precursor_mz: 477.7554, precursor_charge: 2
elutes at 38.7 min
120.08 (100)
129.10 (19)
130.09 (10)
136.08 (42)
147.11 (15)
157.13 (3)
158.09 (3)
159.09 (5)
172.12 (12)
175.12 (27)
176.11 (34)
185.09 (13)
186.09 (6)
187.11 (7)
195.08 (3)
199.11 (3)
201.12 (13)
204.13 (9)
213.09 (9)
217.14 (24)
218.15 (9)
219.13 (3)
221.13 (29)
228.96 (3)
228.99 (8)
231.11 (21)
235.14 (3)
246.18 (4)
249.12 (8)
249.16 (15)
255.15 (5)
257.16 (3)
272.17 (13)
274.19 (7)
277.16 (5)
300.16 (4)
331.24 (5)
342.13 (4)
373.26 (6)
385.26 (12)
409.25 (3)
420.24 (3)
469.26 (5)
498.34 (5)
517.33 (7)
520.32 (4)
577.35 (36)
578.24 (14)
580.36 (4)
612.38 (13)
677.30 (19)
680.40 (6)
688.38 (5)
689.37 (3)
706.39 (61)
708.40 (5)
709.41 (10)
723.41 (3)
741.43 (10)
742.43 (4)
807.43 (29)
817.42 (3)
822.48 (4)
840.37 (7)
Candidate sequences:
* FTEGFVVR (99%)
Molecular formula: C45H67N11O12 | Mass error: -0.9 ppm | Bond coverage: 7 of 7 | Precursor neutral mass: 953.496 Da | Order taken from the database: none
Peak labels: imm F at 120.08 | y1-17 at 158.09 | y1 at 175.12 | a2 at 221.13 | b2-18 at 231.11 | b2 at 249.12 | y2-17 at 257.16 | y2 at 274.19 | y3 at 373.26 | y4 at 520.32 | y5 at 577.35 | y6-18 at 688.38 | y6-17 at 689.37 | y6 at 706.39 | y7 at 807.43

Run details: Experimental condition: organism: Metallosphaera javensis and Candidatus Micrarchaeota ARM-1; material: whole cells; treatment: co-culture with symbiont ARM-1. Enzyme: trypsin. Mass spectrometer: Orbitrap Exploris 480. Fragmentation method: HCD.